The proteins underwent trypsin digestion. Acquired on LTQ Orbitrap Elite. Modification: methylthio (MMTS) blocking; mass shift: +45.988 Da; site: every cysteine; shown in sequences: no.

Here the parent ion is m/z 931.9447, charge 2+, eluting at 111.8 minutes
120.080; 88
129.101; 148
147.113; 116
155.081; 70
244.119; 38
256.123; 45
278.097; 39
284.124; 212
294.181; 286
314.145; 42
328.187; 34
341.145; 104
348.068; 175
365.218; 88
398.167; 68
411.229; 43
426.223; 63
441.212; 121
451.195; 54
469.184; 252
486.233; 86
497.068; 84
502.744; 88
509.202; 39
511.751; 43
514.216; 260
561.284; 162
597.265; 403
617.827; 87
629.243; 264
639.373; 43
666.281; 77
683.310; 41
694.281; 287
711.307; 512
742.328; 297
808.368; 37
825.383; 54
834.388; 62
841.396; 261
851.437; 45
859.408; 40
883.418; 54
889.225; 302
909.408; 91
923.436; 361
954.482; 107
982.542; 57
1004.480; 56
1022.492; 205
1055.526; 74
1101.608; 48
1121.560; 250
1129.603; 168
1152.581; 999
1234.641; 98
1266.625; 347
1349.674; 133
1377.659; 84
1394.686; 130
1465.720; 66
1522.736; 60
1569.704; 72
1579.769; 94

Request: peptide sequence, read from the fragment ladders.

Precursor m/z 931.9447 at 2+ works out to 1861.875 Da neutral mass.

Series: y; read from: C-terminus; start: water plus a proton (19.018):
y1 147.113: +128.095 = K
y2 294.181: +147.068 = F
y3 365.218: +71.037 = A
y4 514.216: +148.998 = C(+45.99)
y5 629.243: +115.027 = D
y6 742.328: +113.085 = L/I
y7 841.396: +99.068 = V
y8 954.482: +113.086 = L/I
y9 1055.526: +101.044 = T
y10 1152.581: +97.055 = P
y11 1266.625: +114.044 = N
y12 1394.686: +128.061 = Q
y13 1465.720: +71.034 = A
y14 1522.736: +57.016 = G
y15 1579.769: +57.033 = G
Step from the last y ion to MH+: 283.11 = possibly P + W (order not shown)

b ions in order from the N-terminus, measured from a proton (1.007):
b2 155.081: +154.074 = possibly G + P (order not shown)
b3 284.124: +129.043 = E
b4 341.145: +57.021 = G
b5 398.167: +57.022 = G
b7 597.265: +199.098 = possibly A + Q (order not shown)
b8 711.307: +114.042 = N
b10 909.408: +198.101 = possibly P + T (order not shown)
b11 1022.492: +113.084 = L/I
b12 1121.560: +99.068 = V
b13 1234.641: +113.081 = L/I
b14 1349.674: +115.033 = D
b16 1569.704: +220.030 = possibly A + C(+45.99) (order not shown)
MH+ less water exceeds the last b ion by 275.17, corresponding to possibly F + K (order not shown)

Together the steps give [154.074 Da]EGGAQNPTLVLDCAFK, with each open stretch written as its mass. Leu and Ile weigh the same, so both are written L.

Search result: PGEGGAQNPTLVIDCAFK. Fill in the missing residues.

154.074: PG, 154.074 by calculation
The peptide's calculated mass is 1861.870 Da.

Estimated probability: 99%
Annotated peaks: 120.080 -> immonium F | 129.101 -> y1-H2O | 147.113 -> y1 | 155.081 -> b2 | 284.124 -> b3 | 294.181 -> y2 | 314.145 -> int(AQN) | 328.187 -> int(VID) | 341.145 -> b4 | 365.218 -> y3 | 398.167 -> b5 | 441.212 -> int(QNPT) | 451.195 -> b6-H2O | 514.216 -> y4 | 597.265 -> b7 | 629.243 -> y5 | 639.373 -> int(PTLVID) | 683.310 -> a8 | 694.281 -> b8-NH3 | 711.307 -> b8 | 742.328 -> y6 | 841.396 -> y7 | 883.418 -> y17^2 | 909.408 -> b10 | 923.436 -> prec-NH3^2 | 954.482 -> y8 | 1004.480 -> b11-H2O | 1022.492 -> b11 | 1055.526 -> y9 | 1121.560 -> b12 | 1152.581 -> y10 | 1234.641 -> b13 | 1266.625 -> y11 | 1349.674 -> b14 | 1377.659 -> y12-NH3 | 1394.686 -> y12 | 1465.720 -> y13 | 1522.736 -> y14 | 1569.704 -> b16 | 1579.769 -> y15